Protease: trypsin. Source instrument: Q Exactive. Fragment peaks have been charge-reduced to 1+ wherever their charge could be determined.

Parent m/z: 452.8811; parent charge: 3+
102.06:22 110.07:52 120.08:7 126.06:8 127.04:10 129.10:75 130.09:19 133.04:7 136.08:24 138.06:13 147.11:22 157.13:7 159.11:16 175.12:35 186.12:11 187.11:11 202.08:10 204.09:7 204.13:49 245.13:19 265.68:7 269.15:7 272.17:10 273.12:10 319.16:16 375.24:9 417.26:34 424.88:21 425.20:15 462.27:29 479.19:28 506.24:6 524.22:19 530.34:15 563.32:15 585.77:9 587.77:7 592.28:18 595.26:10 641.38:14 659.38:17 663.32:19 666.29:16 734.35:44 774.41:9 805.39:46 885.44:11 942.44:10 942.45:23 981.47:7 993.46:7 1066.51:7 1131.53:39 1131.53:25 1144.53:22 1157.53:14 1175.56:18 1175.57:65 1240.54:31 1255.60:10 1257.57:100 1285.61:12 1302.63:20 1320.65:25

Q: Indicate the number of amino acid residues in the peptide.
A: It has 13 residues.

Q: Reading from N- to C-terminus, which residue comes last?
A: Lysine, K.

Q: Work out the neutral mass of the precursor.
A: 1355.621 Da, the result of (m/z minus 1.00728) times 3.

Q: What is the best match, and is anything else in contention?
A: {"VSNNHAAALC(cam)DGK": "confident"}

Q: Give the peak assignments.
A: [(147.11, "y1"), (204.13, "y2"), (319.16, "y3"), (479.19, "y4"), (592.28, "y5"), (663.32, "y6"), (734.35, "y7"), (805.39, "y8"), (942.45, "y9"), (585.77, "y11^2"), (1257.57, "y12"), (187.11, "b2"), (129.10, "y1-H2O"), (130.09, "y1-NH3"), (186.12, "y2-H2O"), (1240.54, "y12-NH3"), (159.11, "a2"), (110.07, "imm H"), (133.04, "imm C(cam)")]